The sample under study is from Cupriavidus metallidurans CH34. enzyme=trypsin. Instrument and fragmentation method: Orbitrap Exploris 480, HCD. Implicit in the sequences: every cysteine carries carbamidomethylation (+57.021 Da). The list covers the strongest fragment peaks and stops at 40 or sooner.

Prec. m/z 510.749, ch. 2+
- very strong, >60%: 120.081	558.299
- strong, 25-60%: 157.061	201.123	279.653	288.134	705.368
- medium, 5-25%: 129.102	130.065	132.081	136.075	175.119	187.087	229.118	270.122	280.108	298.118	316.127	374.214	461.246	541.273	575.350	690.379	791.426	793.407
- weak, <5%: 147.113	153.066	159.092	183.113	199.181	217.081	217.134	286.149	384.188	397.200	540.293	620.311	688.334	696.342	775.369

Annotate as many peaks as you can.
y1 (175.119) | y3 (374.214) | y4 (461.246) | y5 (558.299) | y5++ (279.653) | y6 (705.368) | b2 (316.127) | y2-NH3 (286.149) | y5-H2O (540.293) | y5-NH3 (541.273) | y6-NH3 (688.334) | b2-H2O (298.118) | a2 (288.134) | int PSAQ (384.188) | imm F (120.081) | imm W (159.092)

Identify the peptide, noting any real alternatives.
EWFPSAQR (99%)

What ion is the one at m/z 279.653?
The signal at m/z 279.653 corresponds to y5++, namely the last 5 residues (PSAQR), charge 2+.

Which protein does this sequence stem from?
tRNA (cytidine(34)-2'-O)-methyltransferase (yibK, Q1LRT3), residues 114 to 121.